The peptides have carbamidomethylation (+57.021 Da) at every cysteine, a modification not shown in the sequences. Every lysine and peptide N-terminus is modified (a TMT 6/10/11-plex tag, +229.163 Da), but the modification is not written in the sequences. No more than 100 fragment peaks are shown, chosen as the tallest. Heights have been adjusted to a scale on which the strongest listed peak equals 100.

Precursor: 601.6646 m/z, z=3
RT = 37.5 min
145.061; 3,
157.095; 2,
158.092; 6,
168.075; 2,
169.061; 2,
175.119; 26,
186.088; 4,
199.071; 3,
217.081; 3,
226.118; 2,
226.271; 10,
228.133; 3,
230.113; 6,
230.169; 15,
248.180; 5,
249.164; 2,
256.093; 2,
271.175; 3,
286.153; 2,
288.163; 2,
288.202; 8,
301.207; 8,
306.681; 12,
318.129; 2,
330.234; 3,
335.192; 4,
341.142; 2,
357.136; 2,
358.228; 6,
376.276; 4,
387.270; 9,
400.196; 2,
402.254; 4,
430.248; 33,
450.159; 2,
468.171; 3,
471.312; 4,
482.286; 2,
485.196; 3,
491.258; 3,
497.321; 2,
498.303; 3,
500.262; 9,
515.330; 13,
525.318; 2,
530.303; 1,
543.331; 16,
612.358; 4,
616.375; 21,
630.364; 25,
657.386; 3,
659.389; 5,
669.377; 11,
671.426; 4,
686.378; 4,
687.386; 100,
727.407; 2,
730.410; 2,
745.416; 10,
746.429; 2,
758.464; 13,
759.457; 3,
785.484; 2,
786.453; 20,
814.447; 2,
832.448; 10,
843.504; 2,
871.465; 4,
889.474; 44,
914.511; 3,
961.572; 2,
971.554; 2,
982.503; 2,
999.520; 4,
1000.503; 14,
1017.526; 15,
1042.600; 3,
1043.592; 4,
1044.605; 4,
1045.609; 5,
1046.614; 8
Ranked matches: {"AEISGVQGSETQVLR": "confident, 99%"}
Modifications: only the fixed ones
Formula: C73[13C]4H132N21[15N]O27
Precursor mass error: -0.9 ppm
Share of listed intensity explained: 78%
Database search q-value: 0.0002
Protein: EH domain-binding protein 1-like protein 1 (EHBP1L1, Q8N3D4)
Protein's organism: Homo sapiens
Observed mass: 1801.972 Da
Ion assignments: SG internal 145.061, GV internal 157.095, y1-NH3 158.092, y1 175.119, QG internal 186.088, SE-H2O internal 199.071, SE internal 217.081, VQ internal 228.133, TQ internal 230.113, cleaved tag 230.169, y2-NH3 271.175, y2 288.202, b1 301.207, SET internal 318.129, y3 387.270, a2 402.254, b2 430.248, y4-H2O 497.321, y4-NH3 498.303, y9-H2O^2 500.262, y4 515.330, b3-H2O 525.318, b3 543.331, b4-H2O 612.358, y5 616.375, b4 630.364, a5 659.389, b5-H2O 669.377, b5 687.386, y6-H2O 727.407, y6 745.416, a6 758.464, b6 786.453, y7 832.448, y8-H2O 871.465, y8 889.474, b7 914.511, y9-H2O 999.520, y9-NH3 1000.503, y9 1017.526

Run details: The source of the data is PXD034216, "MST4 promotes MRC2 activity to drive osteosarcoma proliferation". The analysed material came from Homo sapiens. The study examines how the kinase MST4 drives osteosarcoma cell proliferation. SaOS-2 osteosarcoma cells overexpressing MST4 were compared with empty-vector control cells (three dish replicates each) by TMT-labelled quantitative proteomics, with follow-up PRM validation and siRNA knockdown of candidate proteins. enzyme=trypsin. Which instrument and fragmentation? Orbitrap Fusion and HCD.